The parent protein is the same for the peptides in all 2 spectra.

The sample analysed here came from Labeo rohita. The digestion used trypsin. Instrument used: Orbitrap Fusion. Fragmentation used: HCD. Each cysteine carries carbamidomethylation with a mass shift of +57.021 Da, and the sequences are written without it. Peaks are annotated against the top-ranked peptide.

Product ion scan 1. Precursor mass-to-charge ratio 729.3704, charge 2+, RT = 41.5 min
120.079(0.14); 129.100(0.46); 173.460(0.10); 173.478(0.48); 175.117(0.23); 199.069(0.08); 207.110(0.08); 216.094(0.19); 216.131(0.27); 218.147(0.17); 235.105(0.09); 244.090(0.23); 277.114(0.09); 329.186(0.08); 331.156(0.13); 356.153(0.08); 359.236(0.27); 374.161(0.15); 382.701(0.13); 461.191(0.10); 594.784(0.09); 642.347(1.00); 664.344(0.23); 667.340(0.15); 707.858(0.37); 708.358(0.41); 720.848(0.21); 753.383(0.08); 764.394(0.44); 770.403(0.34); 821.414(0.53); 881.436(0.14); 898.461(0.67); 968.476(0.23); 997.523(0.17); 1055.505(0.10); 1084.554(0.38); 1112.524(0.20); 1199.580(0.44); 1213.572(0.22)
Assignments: y1 +R at 175.117, y3 +AL at 359.236, y6 +PAD at 642.347, y7 +Q at 770.403, y8 +Q at 898.461, y9 +V at 997.523, y10 +S at 1084.554, y11 +D at 1199.580, y12++ +K at 664.344, b3 +[+43.0058]-SKD at 374.161, b4 +S at 461.191, y7-NH3 at 753.383, y8-NH3 at 881.436, b3-H2O at 356.153, p-NH3++ at 720.848, int(KDS) at 331.156
Likeliest peptide: [+43.0058]-SKDSVQQPADALR
Conf.: probable, 85%
Competing matches: n/a

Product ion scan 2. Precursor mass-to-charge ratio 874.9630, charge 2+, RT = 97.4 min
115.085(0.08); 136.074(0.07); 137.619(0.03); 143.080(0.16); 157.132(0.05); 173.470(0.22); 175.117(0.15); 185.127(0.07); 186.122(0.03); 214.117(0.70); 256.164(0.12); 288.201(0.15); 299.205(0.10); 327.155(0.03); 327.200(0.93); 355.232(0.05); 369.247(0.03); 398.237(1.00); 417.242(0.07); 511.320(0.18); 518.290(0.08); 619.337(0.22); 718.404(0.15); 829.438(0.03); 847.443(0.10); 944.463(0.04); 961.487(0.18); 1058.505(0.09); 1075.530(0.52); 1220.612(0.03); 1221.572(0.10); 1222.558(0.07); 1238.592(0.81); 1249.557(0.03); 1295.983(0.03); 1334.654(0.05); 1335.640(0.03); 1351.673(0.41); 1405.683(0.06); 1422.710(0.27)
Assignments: y1 +R at 175.117, y2 +I at 288.201, y3 +E at 417.242, y4 +T at 518.290, y5 +T at 619.337, y6 +V at 718.404, y7 +E at 847.443, y8 +N at 961.487, y9 +N at 1075.530, y10 +Y at 1238.592, y11 +L at 1351.673, y12 +A at 1422.710, b1 +[+43.0058]-V at 143.080, b2 +A at 214.117, b3 +L at 327.200, b4 +A at 398.237, b5 +L at 511.320, y7-H2O at 829.438, y8-NH3 at 944.463, y9-NH3 at 1058.505, y10-NH3 at 1221.572, y11-NH3 at 1334.654, y12-NH3 at 1405.683, a1 at 115.085, a2 at 186.122, a3 at 299.205, int(AL-CO) at 157.132, int(AL) at 185.127, int(ALA) at 256.164, int(ALAL) at 369.247, imm. Y at 136.074
Likeliest peptide: [+43.0058]-VALALYNNEVTTEIR
Conf.: probable, 90%
Competing matches: n/a

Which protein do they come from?
Collagen alpha-3(VI) chain-like protein (ROHU_018803, A0A498NB91).